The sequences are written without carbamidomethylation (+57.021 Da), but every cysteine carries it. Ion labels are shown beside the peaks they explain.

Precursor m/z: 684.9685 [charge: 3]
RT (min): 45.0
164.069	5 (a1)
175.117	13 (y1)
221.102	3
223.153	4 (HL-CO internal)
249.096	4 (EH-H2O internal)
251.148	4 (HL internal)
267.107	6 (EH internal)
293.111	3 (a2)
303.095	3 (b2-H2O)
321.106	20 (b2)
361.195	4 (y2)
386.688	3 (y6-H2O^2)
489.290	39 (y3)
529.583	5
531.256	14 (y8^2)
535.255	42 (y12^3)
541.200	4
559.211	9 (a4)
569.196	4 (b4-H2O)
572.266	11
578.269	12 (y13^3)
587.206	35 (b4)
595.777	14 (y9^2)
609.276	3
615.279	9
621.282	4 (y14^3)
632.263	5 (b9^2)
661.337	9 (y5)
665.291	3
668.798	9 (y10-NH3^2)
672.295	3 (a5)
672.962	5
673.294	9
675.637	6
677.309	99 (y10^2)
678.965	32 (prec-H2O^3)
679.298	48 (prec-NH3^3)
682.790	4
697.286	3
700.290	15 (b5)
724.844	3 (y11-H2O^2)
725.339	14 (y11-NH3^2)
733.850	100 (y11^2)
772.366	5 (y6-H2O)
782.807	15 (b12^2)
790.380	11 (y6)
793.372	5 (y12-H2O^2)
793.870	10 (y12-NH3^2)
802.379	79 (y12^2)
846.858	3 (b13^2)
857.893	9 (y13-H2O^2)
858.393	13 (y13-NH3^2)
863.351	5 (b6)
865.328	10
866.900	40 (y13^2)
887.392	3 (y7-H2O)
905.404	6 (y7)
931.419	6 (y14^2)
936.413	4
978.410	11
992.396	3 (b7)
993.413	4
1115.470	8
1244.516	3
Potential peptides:
  (fo)-YEEHLYERDEGDKWR, good, 85%
PTMs: formylation on the N-terminus; Chemical formula: C90H125N25O31; Calculated monoisotopic mass: 2051.8973 Da; Intensity explained: 88%; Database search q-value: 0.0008; Order not shown by the fragments: G11-D12

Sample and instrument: The biological source of the sample is Mus musculus. The proteins were cleaved with trypsin. Peptides were fragmented with HCD and the spectra were recorded on Orbitrap Fusion Lumos.